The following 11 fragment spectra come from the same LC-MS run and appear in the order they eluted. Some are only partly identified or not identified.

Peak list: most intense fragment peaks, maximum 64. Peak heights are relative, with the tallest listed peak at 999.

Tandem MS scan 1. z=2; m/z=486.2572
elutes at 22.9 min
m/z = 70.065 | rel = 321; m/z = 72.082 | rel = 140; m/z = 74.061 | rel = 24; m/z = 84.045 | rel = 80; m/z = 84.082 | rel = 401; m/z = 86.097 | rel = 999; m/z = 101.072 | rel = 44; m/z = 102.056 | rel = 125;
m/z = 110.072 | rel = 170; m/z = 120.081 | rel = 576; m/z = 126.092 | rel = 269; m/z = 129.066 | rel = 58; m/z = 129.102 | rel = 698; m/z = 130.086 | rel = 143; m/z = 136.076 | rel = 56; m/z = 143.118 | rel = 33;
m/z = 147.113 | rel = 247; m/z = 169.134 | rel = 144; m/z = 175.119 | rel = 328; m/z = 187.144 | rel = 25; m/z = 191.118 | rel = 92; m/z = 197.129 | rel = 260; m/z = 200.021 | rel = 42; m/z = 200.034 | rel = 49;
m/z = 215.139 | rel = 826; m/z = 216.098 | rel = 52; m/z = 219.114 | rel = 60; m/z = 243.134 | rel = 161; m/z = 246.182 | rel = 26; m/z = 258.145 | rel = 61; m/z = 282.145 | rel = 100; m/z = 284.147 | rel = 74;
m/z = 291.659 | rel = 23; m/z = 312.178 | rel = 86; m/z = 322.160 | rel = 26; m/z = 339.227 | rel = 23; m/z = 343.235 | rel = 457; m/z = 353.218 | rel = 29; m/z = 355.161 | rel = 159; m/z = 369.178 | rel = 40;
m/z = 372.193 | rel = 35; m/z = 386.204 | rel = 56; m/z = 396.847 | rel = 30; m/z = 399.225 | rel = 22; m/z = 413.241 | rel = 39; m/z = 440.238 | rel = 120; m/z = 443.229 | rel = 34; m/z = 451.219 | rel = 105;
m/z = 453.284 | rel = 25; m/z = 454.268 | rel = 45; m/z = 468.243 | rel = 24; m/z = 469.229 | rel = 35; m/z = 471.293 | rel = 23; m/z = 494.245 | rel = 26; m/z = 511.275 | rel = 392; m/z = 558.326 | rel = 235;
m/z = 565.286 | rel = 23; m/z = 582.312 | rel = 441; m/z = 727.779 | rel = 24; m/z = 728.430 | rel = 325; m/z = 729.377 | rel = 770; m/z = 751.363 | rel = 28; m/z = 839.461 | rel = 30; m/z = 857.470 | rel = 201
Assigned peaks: y1 at 175.119, y2 at 312.178, y3 at 440.238, y4 at 511.275, y5 at 582.312, y5^2 at 291.659, y6 at 729.377, b2 at 243.134, y4-NH3 at 494.245, y5-NH3 at 565.286, b3-H2O at 372.193, b4-H2O at 443.229, a1 at 102.056, a2 at 215.139, internal FA-CO at 191.118, internal FA at 219.114, immonium E-H2O at 84.045, immonium L/I at 86.097, immonium Q at 101.072, immonium H at 110.072, immonium F at 120.081
Potential peptides:
1. EIFAAQHR 0.99

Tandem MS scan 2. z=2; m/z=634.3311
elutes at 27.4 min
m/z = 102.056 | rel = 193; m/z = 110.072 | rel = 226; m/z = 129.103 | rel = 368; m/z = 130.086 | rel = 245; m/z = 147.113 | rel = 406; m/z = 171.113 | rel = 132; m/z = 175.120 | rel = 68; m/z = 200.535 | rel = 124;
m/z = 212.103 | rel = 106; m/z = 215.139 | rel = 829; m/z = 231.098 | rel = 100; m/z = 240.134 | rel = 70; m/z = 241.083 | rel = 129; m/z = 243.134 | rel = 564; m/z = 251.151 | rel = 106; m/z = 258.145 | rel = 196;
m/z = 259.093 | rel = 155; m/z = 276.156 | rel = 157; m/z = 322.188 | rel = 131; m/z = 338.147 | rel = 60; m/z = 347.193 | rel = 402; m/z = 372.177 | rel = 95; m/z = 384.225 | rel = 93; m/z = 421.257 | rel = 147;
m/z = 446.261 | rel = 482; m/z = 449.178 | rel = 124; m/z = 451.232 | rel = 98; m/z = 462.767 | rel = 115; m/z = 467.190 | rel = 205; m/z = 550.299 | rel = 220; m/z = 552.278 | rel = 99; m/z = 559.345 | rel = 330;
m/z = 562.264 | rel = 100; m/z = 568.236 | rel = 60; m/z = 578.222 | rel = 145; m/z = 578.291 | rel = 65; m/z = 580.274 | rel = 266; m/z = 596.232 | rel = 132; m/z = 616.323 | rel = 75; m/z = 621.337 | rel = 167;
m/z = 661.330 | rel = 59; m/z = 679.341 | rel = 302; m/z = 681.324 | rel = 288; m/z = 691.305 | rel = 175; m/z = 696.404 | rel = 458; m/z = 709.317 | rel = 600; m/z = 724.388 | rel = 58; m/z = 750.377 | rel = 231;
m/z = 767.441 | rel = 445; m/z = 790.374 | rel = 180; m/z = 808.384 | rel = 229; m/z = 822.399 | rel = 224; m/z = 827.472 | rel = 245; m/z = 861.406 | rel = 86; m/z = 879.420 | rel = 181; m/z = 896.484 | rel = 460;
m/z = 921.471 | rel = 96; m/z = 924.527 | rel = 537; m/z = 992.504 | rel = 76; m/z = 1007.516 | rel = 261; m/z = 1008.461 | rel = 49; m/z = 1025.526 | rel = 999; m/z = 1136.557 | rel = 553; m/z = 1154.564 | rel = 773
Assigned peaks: y1 at 147.113, y2 at 276.156, y3 at 347.193, y4 at 446.261, y5 at 559.345, y6 at 696.404, y7 at 767.441, y7^2 at 384.225, y8 at 896.484, y9 at 1025.526, y10 at 1154.564, b2 at 243.134, b3 at 372.177, b6 at 709.317, b7 at 822.399, b8 at 921.471, b9 at 992.504, y1-H2O at 129.103, y1-NH3 at 130.086, y2-H2O at 258.145, y9-H2O at 1007.516, y10-H2O at 1136.557, b6-H2O at 691.305, a2 at 215.139, a6 at 681.324, internal VA at 171.113, internal EE-CO at 231.098, internal EE-H2O at 241.083, internal HL at 251.151, internal EE at 259.093, internal AHL at 322.188, internal EAH at 338.147, internal AHLV at 421.257, internal EAHL at 451.232, internal EEAH at 467.190, immonium E at 102.056, immonium H at 110.072
Potential peptides:
1. IEEEAHLVAEK 0.99

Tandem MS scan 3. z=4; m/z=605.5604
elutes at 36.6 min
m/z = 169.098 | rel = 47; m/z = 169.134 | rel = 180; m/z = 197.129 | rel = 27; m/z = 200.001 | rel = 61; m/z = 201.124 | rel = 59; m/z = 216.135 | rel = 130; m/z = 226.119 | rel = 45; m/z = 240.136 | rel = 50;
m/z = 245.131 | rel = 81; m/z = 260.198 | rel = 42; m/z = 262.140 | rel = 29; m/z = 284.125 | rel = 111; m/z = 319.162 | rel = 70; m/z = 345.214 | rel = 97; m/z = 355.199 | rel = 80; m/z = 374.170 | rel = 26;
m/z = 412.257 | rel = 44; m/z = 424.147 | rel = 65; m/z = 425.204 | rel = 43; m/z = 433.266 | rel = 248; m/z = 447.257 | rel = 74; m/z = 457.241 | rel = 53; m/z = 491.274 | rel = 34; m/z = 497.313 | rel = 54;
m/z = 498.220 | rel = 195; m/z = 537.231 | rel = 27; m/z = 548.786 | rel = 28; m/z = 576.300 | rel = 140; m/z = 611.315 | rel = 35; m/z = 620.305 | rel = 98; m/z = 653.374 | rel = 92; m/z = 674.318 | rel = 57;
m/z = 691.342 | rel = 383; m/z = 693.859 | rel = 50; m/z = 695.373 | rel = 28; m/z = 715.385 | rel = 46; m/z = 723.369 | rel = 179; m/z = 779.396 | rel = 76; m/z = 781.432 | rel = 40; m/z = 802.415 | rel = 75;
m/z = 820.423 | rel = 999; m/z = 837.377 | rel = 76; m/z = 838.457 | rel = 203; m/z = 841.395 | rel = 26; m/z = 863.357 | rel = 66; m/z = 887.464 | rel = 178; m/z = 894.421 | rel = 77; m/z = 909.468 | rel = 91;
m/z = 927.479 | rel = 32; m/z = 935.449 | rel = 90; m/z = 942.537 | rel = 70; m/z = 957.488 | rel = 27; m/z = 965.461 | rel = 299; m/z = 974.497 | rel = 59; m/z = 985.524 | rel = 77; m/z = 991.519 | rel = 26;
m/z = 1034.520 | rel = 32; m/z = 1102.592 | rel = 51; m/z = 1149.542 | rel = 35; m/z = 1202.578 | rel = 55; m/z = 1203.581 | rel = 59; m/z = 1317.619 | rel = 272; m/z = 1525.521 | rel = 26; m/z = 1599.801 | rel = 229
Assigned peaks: y2 at 262.140, y3 at 319.162, y4 at 447.257, y5 at 576.300, y6 at 723.369, y7 at 820.423, y8 at 935.449, y9 at 1034.520, y10 at 1149.542, b5 at 457.241, b6 at 620.305, b7 at 691.342, b9 at 887.464, b10 at 974.497, b11 at 1102.592, b16 at 1599.801, y7-H2O at 802.415, y11-H2O at 1202.578, b2-NH3 at 169.098, b7-NH3 at 674.318, internal PV-CO at 169.134, internal PV at 197.129, internal SK at 216.135, internal PAD at 284.125, internal APVS at 355.199, internal PFE at 374.170, internal PVSK at 412.257, internal PADVD at 498.220, y11-H2O isotope at 1203.581
Potential peptides:
1. KGPSSYAPVSKPADVDPFEKGDK 0.99

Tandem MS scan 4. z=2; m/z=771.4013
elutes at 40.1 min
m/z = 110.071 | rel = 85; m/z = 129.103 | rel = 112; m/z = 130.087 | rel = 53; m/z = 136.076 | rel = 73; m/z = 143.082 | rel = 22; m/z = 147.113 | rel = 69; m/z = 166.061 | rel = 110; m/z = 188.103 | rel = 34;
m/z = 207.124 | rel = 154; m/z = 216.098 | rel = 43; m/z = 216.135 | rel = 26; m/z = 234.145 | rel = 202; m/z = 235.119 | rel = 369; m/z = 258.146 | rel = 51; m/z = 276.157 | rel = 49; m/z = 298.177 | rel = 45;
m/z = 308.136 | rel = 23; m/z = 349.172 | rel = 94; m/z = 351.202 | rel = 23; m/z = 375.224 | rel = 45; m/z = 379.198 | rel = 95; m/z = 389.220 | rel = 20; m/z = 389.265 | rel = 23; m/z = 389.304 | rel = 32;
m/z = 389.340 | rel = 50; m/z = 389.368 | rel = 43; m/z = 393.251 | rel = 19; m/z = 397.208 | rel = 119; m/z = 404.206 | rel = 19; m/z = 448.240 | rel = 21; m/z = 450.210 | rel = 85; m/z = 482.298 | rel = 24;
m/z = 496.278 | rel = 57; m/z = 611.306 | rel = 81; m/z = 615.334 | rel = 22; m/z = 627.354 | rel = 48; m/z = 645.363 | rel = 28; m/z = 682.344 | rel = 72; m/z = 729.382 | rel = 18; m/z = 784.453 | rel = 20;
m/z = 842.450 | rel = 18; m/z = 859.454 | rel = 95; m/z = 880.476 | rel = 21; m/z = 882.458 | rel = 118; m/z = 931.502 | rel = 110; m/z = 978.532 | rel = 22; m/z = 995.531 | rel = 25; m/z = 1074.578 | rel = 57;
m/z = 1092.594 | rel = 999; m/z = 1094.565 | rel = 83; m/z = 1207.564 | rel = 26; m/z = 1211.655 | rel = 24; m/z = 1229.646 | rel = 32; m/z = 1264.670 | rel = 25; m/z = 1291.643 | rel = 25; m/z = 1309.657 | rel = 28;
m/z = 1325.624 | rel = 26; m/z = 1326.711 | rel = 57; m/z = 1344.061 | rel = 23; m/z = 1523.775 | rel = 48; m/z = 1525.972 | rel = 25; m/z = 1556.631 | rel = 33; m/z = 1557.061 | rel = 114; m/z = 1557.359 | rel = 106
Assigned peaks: y1 at 147.113, y2 at 234.145, y3 at 349.172, y4 at 448.240, y5 at 611.306, y6 at 682.344, y8 at 882.458, y10 at 1092.594, y11 at 1229.646, y11^2 at 615.334, y12 at 1326.711, b2 at 216.098, b4 at 450.210, b9 at 931.502, b10 at 1094.565, y1-H2O at 129.103, y1-NH3 at 130.087, y2-H2O at 216.135, y10-H2O at 1074.578, y11-H2O at 1211.655, b8-H2O at 842.450, b12-NH3 at 1291.643, a2 at 188.103, internal PH-CO at 207.124, internal PH at 235.119, internal PLS at 298.177, internal PLSIA at 482.298, internal PLSIAY at 645.363, immonium H at 110.071, immonium Y at 136.076
Potential peptides:
1. NTPHPLSIAYVDSK 0.99

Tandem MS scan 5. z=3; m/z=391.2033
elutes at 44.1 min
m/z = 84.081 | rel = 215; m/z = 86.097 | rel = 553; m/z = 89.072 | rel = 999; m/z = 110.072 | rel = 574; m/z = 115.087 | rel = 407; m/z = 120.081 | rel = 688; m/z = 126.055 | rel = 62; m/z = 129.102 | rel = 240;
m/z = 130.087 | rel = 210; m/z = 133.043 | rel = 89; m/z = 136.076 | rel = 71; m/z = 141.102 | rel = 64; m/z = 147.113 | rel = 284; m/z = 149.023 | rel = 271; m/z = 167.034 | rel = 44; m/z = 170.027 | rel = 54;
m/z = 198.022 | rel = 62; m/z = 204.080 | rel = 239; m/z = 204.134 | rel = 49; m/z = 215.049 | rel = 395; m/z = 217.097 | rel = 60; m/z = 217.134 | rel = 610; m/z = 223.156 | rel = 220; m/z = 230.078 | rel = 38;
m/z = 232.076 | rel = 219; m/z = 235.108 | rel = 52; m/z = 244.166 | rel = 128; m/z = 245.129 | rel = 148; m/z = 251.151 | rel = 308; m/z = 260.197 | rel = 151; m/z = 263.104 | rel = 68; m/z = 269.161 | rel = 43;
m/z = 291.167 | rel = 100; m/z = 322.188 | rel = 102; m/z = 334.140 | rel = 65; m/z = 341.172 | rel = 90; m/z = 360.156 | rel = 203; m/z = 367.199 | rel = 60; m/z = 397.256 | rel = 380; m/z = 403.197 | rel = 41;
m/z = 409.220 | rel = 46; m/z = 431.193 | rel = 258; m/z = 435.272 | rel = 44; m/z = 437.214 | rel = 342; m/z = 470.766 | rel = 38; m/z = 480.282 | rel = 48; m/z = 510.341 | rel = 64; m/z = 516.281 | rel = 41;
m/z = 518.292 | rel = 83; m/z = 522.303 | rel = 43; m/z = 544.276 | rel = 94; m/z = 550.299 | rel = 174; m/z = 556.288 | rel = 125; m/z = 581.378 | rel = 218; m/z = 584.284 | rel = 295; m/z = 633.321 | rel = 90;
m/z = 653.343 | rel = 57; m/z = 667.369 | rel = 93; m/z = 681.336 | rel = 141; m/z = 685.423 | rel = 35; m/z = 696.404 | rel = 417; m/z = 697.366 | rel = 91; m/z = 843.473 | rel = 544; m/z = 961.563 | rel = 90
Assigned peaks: y1 at 147.113, y2 at 260.197, y3 at 397.256, y4 at 510.341, y5 at 581.378, y6 at 696.404, y7 at 843.473, y8^2 at 470.766, b2 at 232.076, y1-H2O at 129.102, y1-NH3 at 130.087, a2 at 204.080, internal AIH at 322.188, internal FDA at 334.140, internal PFD at 360.156, internal PFDA at 431.193, internal AIHI at 435.272, internal DAIH at 437.214, internal PFDAI at 544.276, internal PFDAIH at 681.336, immonium K-NH3 at 84.081, immonium L/I at 86.097, immonium H at 110.072, immonium F at 120.081, immonium C(cam) at 133.043
Potential peptides:
1. AC(+57.02)PFDAIHIK 0.99

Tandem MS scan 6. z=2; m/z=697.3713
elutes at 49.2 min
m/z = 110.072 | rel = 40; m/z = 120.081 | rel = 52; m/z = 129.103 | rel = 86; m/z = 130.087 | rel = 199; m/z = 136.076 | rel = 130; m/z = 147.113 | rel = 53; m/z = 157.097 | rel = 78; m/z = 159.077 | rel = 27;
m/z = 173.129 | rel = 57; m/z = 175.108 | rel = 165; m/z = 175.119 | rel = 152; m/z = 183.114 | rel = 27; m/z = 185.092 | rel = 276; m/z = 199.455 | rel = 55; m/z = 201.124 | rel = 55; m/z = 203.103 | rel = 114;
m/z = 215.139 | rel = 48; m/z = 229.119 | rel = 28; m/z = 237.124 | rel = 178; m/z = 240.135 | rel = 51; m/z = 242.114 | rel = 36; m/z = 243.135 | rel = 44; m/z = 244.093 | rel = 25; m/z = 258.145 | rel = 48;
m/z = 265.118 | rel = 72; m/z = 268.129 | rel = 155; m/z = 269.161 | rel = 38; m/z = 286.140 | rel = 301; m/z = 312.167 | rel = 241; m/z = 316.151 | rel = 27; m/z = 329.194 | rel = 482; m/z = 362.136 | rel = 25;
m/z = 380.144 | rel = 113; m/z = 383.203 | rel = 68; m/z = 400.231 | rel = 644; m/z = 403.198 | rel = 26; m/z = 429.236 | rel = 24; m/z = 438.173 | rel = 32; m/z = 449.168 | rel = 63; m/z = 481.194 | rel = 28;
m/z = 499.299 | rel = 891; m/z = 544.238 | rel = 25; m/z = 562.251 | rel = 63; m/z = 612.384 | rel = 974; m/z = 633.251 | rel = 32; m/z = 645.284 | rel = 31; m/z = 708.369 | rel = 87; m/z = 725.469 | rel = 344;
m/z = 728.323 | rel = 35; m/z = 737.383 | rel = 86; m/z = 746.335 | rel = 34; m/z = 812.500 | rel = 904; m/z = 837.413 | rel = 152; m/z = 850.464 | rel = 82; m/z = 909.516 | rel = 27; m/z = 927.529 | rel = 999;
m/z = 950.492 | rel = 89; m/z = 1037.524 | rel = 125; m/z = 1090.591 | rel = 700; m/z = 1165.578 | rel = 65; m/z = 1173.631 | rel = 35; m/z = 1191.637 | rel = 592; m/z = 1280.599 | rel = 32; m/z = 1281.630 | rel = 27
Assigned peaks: y1 at 175.119, y3 at 329.194, y4 at 400.231, y5 at 499.299, y6 at 612.384, y7 at 725.469, y8 at 812.500, y9 at 927.529, y10 at 1090.591, y11 at 1191.637, b2 at 203.103, y3-NH3 at 312.167, y4-NH3 at 383.203, y9-H2O at 909.516, y11-H2O at 1173.631, b2-H2O at 185.092, b3-H2O at 286.140, a2 at 175.108, internal SL-CO at 173.129, internal SL-H2O at 183.114, internal SL at 201.124, internal TY-CO at 237.124, internal TY at 265.118, internal DSL at 316.151, internal TYD-H2O at 362.136, internal TYD at 380.144, internal DSLI at 429.236, internal TTYD at 481.194, immonium Y at 136.076
Potential peptides:
1. TTTYDSLIVAPGR 0.99

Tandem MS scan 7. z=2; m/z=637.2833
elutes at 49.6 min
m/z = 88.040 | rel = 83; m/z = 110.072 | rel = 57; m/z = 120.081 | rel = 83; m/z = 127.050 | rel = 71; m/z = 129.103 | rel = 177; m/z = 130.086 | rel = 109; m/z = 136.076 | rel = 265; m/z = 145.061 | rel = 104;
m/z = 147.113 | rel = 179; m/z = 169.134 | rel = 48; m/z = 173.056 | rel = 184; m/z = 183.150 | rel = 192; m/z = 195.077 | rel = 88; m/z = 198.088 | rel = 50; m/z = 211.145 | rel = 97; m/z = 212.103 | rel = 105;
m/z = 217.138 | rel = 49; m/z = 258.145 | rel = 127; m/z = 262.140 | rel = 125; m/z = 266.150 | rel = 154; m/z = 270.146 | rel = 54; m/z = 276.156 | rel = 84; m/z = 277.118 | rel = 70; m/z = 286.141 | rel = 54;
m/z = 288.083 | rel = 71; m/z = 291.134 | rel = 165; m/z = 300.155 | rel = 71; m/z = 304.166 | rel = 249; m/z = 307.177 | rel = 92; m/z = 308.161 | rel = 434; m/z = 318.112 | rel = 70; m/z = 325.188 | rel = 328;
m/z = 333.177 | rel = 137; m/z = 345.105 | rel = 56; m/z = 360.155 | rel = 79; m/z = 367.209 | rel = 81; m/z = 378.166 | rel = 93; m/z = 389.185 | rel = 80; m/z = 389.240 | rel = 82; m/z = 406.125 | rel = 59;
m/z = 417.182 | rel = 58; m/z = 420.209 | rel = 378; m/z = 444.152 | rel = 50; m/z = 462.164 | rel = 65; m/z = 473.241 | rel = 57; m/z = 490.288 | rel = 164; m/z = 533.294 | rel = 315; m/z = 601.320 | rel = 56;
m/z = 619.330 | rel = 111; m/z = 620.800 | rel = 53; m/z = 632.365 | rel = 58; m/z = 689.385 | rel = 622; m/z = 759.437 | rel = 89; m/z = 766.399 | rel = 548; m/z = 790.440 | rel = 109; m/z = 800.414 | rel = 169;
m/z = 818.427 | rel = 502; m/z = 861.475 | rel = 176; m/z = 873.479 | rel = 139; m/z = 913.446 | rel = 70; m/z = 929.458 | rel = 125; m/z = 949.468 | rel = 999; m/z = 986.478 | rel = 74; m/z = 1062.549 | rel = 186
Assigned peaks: y1 at 147.113, y2 at 276.156, y3 at 389.240, y4 at 490.288, y5 at 619.330, y6 at 766.399, y7 at 929.458, y8 at 986.478, b2 at 173.056, b3 at 288.083, b4 at 345.105, y1-H2O at 129.103, y1-NH3 at 130.086, y2-H2O at 258.145, y5-H2O at 601.320, a1 at 88.040, a2 at 145.061, internal FET-H2O at 360.155, internal FET at 378.166, immonium F at 120.081, immonium Y at 136.076
Potential peptides:
1. DGDGYFETIEK 0.99
Probably mixed in: NPIMEGVLSADK, 2+, precursor 637.33. Ions: b2 at 212.103, y2 at 262.140, b3 at 325.188, y3 at 333.177, y4 at 420.209, y5 at 533.294, y6 at 632.365, y7 at 689.385, y8 at 818.427, y9 at 949.468, y10 at 1062.549

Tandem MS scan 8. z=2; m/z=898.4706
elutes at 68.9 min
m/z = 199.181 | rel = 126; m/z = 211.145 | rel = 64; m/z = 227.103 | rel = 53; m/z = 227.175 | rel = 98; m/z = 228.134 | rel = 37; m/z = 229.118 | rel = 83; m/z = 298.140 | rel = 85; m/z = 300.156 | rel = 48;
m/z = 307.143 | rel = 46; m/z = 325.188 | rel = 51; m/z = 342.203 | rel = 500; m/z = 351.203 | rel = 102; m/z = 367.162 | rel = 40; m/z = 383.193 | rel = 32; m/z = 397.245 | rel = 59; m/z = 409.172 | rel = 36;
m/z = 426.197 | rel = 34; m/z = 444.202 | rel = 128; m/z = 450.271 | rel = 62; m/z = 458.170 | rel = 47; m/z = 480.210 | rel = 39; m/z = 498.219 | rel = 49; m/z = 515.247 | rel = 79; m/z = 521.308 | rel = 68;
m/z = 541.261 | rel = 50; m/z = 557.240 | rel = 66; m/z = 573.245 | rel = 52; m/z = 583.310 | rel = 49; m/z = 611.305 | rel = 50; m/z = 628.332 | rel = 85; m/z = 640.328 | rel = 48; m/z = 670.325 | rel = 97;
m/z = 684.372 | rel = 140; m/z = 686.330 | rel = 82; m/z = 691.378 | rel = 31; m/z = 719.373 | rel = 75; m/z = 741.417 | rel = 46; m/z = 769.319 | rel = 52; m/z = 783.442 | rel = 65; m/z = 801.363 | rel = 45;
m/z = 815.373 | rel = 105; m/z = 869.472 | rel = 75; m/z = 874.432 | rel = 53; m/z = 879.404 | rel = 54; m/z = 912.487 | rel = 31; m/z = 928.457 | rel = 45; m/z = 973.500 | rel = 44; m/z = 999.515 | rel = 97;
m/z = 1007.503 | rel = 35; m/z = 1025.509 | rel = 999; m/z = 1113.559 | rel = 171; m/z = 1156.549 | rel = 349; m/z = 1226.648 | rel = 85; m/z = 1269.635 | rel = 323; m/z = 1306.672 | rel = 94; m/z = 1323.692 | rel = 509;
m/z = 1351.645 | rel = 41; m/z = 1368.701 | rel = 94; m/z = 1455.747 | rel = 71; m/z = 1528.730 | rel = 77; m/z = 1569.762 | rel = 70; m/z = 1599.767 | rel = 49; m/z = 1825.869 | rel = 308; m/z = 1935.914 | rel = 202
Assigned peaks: y3 at 351.203, y4 at 450.271, y5 at 521.308, y6 at 684.372, y7 at 783.442, y8 at 912.487, y9 at 999.515, y10 at 1113.559, y11 at 1226.648, y12 at 1323.692, y14 at 1569.762, b2 at 227.175, b3 at 342.203, y12-NH3 at 1306.672, a2 at 199.181, internal AVG at 228.134, internal PLN at 325.188, internal PLNSE at 541.261, internal PLNSEV at 640.328
Potential peptides:
1. ILDMPLNSEVYAVGFK 0.99
Probably mixed in: LDATNIIQPEAC(+57.02)VLMPIELEHC(+57.02)K, 3+, precursor 898.78. Ions: b2 at 229.118, b3 at 300.156, y2 at 307.143, y3 at 444.202, b5 at 515.247, y4 at 573.245, b6 at 628.332, y5 at 686.330, b7 at 741.417, y6 at 815.373, b8 at 869.472, y7 at 928.457, y8 at 1025.509, y9 at 1156.549, y10 at 1269.635, y11 at 1368.701, y12 at 1528.730, y13 at 1599.767, y15 at 1825.869

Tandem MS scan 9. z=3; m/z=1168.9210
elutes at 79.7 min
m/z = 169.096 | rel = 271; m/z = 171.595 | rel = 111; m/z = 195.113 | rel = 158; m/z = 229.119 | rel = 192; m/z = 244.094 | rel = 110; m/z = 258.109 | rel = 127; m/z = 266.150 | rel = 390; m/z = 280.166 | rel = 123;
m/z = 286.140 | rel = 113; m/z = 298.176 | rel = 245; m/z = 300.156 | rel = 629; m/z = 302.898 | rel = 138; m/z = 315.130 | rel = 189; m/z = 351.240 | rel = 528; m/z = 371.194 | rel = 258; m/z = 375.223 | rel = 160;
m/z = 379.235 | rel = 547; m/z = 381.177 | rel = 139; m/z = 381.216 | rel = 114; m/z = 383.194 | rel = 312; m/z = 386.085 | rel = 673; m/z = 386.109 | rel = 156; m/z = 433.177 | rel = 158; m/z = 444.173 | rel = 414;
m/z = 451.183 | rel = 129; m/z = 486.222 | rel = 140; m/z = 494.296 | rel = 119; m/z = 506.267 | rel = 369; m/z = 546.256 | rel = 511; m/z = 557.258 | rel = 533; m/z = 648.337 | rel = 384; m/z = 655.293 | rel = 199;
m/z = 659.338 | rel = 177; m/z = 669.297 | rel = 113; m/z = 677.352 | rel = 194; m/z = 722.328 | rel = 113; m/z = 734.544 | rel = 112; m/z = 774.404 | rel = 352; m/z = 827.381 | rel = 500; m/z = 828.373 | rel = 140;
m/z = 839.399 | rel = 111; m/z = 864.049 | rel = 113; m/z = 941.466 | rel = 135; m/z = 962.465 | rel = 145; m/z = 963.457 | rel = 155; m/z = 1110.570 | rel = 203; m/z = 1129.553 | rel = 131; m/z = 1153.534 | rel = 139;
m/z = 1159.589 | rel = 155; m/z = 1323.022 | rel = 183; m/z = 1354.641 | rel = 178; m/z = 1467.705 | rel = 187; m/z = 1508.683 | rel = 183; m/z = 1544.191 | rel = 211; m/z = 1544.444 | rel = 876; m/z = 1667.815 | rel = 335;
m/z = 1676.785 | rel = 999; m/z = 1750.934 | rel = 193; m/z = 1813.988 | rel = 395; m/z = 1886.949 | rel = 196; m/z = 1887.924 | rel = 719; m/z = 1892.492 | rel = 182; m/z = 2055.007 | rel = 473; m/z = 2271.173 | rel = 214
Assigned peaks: y3 at 375.223, y4 at 506.267, y6 at 648.337, y9 at 962.465, y14 at 1508.683, y16 at 1676.785, y20 at 2055.007, b2 at 229.119, b3 at 300.156, b6 at 677.352, b7 at 774.404, b6-H2O at 659.338, internal PPA at 266.150, internal PVT-H2O at 280.166, internal PVT at 298.176, internal NAE at 315.130, internal PPAI at 379.235, internal DPPA at 381.177, internal PASTE at 486.222
Potential peptides:
1. IDAITYPVTTIFDPPAIPASTETQNAEAAMLDK 0.90

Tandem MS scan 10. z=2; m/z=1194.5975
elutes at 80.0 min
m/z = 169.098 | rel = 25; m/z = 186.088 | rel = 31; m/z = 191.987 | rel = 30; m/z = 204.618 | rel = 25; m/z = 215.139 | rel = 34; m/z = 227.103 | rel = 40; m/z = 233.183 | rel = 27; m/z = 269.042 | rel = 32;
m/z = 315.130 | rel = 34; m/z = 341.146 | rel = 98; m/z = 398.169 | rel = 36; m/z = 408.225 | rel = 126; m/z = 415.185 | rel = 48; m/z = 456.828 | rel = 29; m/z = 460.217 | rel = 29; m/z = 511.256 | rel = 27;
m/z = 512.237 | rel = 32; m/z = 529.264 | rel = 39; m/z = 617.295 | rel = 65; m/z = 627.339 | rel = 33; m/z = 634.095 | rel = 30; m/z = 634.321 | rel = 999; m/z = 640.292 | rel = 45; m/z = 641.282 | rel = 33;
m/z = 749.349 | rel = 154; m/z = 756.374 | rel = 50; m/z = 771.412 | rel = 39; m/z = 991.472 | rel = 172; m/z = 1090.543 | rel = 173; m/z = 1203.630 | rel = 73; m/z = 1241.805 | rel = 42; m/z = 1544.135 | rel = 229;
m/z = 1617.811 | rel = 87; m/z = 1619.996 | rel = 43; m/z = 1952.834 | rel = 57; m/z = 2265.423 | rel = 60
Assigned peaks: y3 at 408.225, y5 at 634.321, y6 at 749.349, y8 at 991.472, y9 at 1090.543, y10 at 1203.630, y14 at 1617.811, b2 at 215.139, b5 at 529.264, y5-NH3 at 617.295, b5-H2O at 511.256, b5-NH3 at 512.237, b6-H2O at 640.292, b6-NH3 at 641.282, internal NA at 186.088, internal PE at 227.103, internal ENA at 315.130, internal PEN at 341.146, internal ELGD at 415.185
Potential peptides:
1. LTENAELGDELLVELDPENFK 0.90

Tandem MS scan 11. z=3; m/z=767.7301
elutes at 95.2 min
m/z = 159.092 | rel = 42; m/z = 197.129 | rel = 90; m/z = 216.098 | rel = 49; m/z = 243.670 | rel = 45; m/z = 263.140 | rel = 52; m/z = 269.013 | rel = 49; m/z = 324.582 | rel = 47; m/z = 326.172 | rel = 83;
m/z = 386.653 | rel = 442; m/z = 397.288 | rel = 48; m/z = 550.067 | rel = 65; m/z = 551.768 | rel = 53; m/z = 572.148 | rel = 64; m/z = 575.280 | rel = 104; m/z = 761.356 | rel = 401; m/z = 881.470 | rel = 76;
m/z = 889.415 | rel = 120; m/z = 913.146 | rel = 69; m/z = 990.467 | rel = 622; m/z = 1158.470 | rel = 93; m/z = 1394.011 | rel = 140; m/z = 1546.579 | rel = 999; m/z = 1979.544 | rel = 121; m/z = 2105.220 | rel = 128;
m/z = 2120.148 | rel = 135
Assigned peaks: y5 at 575.280, y6 at 761.356, y7 at 889.415, y8 at 990.467, b2-H2O at 197.129, b3-H2O at 326.172, b8-H2O at 881.470, immonium W at 159.092
Potential peptides:
1. ITELQNTVADLLTQWEEAAR 0.60

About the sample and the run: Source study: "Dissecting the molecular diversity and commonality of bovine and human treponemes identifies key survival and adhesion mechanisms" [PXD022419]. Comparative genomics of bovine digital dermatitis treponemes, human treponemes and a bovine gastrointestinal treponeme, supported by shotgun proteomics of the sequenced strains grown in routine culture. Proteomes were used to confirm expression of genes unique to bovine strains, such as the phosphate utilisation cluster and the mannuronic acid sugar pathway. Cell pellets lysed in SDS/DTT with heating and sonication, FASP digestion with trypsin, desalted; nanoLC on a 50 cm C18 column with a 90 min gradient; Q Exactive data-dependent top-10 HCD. Conditions of this sample: organism: Treponema phagedenis; material: cell pellet. Protease used: trypsin. Acquired on Q Exactive.